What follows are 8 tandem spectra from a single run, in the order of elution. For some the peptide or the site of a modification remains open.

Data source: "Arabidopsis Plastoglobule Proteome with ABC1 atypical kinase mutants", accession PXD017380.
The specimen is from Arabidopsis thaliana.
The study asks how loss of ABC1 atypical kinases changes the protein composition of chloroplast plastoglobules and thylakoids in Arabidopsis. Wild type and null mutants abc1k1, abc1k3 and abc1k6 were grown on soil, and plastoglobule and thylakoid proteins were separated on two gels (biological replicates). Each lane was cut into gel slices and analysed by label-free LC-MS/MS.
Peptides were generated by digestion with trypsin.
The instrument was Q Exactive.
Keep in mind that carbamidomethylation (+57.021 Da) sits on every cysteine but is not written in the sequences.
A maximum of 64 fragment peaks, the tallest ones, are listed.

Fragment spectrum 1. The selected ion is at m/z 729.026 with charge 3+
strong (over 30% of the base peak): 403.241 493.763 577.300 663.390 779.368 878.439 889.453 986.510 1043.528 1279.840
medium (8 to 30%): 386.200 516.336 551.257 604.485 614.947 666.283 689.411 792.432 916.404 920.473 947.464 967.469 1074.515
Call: no reliable match

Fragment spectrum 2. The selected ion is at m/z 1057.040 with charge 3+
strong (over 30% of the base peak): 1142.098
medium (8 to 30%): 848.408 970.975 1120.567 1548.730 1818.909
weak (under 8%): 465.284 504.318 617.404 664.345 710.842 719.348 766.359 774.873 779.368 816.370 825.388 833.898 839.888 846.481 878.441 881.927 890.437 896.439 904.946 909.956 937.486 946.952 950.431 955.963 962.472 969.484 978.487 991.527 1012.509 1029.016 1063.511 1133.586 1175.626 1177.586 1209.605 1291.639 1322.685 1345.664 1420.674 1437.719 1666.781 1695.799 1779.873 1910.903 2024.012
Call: unknown

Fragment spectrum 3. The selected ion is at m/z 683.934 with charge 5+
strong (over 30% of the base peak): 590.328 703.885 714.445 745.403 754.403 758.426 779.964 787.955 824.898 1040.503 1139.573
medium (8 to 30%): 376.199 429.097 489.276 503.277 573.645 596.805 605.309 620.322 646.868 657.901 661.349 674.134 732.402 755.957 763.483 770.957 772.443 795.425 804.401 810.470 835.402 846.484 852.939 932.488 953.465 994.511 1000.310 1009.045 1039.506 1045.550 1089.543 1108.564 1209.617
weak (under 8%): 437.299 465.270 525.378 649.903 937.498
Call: no peptide assigned

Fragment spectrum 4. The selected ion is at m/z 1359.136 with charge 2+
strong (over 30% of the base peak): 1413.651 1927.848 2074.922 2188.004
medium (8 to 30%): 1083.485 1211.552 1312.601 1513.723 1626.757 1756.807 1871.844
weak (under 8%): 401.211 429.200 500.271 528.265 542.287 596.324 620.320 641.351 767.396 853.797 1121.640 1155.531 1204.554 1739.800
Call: unidentified

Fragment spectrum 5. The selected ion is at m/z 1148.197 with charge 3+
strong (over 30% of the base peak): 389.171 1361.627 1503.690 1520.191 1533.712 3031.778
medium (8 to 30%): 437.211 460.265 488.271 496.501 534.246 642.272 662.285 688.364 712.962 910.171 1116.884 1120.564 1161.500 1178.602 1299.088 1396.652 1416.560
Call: no confident match

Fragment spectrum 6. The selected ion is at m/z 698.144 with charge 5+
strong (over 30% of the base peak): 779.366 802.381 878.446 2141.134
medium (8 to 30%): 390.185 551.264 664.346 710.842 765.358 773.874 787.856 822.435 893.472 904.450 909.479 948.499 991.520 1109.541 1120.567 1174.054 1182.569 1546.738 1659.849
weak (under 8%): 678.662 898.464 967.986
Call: no reliable match

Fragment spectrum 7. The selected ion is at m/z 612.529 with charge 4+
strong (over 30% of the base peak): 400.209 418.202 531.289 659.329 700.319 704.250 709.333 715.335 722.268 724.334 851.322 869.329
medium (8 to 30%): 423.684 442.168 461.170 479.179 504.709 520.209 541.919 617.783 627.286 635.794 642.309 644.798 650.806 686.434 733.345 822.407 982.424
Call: no confident match

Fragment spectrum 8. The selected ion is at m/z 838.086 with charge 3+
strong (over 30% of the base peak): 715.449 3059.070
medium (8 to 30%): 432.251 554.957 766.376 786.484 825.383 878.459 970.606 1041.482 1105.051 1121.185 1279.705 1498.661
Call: FCMFNDDVQGTAGVALAGLLGTVR
Estimated confidence: 0.60
Labelled peaks: y4 432.251 | y7 715.449 | y8 786.484 | y10 970.606